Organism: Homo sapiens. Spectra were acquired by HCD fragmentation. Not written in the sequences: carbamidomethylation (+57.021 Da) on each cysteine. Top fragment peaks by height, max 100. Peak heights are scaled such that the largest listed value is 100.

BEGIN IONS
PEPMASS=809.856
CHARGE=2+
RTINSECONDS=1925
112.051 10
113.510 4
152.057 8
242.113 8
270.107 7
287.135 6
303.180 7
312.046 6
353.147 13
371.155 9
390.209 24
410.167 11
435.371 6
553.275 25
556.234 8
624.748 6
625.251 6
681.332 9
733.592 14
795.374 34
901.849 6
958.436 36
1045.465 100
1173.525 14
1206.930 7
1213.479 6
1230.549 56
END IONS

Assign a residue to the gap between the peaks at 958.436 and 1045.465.
The observed gap, 87.029, agrees with the residue mass of serine (S), 87.032.

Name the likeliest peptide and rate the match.
- EGTTGQSYNQYSQR - 99%

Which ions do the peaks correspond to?
b3-18 270.11
internal TGQ 287.14
y2 303.18
b4-18 371.16
y3 390.21
y4 553.28
b6-18 556.23
y5 681.33
y6 795.37
y7 958.44
y8 1045.47
y9 1173.53
y10 1230.55

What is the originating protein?
Fibronectin (FN1, P02751), residues 2434 to 2447.

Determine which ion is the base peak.
m/z 1045.465, ion y8, the last 8 residues (SYNQYSQR), charge 1+.

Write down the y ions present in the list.
y2, y3, y4, y5, y6, y7, y8, y9 and y10.

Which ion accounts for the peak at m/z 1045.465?
m/z 1045.465 is labelled y8, which refers to the last 8 residues (SYNQYSQR), charge 1+.